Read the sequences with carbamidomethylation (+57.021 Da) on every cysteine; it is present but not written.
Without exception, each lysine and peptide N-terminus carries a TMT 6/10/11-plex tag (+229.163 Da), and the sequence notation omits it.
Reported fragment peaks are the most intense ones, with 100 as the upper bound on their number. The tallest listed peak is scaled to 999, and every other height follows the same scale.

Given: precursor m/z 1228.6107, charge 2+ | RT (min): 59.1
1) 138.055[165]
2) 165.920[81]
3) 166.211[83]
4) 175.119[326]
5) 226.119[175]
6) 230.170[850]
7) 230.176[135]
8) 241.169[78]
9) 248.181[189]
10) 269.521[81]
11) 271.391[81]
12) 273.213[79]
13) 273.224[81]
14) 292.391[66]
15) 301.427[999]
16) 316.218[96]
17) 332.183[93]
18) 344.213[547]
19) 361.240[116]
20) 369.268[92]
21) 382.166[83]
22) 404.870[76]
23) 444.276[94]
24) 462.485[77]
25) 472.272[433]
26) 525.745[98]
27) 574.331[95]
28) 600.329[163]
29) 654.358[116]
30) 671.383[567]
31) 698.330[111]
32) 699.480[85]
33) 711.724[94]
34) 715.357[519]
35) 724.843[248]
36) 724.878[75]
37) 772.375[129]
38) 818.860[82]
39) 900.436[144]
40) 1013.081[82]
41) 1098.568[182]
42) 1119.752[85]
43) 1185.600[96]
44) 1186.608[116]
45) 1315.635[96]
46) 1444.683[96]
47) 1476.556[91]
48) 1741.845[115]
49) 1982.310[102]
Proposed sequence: NQQDGQLEESPGSWPGAGTIR
Estimated confidence: 99%
Error: +5.6 ppm | Cleavages seen: 11 of 20 | Protein match: Mannose-1-phosphate guanylyltransferase regulatory subunit alpha (Gmppa, Q922H4) | Neutral mass: 2455.207 Da | Residues whose order the peaks leave open: L7-E9, P11-W14, G16-I20
Peak assignments: 230.170 tag ion, 671.383 y7, 344.213 b1, 715.357 b4, 472.272 b2, 175.119 y1, 1098.568 y11, 226.119 int. PGA, 600.329 b3, 900.436 b6, 772.375 b5, 654.358 y7-NH3, 1186.608 y12 13C, 1741.845 y17, 698.330 b4-NH3, 316.218 a1, 1185.600 y12, 574.331 y6, 444.276 a2

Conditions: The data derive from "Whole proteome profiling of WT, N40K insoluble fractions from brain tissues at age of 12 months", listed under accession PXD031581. Sample: Mus musculus. Recorded for this sample: run type: fraction series; material: hippocampus; time: 12 months of age; extract: RIPA-insoluble fraction (8 M urea, 2% SDS); tmt mix: wild type and N40K transgenic; fraction: 25. The peptides come from proteins digested with trypsin. Peptides were fragmented with HCD and the spectra were recorded on Q Exactive HF.